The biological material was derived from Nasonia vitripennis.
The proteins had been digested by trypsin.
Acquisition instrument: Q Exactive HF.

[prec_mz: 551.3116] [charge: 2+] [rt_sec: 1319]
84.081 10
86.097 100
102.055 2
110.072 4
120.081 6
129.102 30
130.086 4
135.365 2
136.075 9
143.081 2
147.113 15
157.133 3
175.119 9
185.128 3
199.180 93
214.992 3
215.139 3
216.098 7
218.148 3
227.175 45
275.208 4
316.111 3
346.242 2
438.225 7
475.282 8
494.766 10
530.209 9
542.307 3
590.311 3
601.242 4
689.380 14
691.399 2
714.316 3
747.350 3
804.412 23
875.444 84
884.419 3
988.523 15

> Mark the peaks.
147.113 y1 +K, 275.208 y2 +K, 346.242 y3 +A, 475.282 y4 +E, 590.311 y5 +D, 689.380 y6 +V, 804.412 y7 +D, 875.444 y8 +A, 438.225 y8^2, 988.523 y9 +L, 494.766 y9^2, 227.175 b2 +IL, 129.102 y1-H2O, 130.086 y1-NH3, 199.180 a2, 542.307 precursor-H2O^2, 157.133 internal LA-CO, 185.128 internal LA, 316.111 internal DEA, 84.081 imm. K-NH3, 86.097 imm. L/I, 102.055 imm. E

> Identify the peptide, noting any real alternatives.
ILADVDEAKK
Confidence: 0.99

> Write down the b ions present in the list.
b2.

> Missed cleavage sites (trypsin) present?
The number of missed sites is 1: after K9.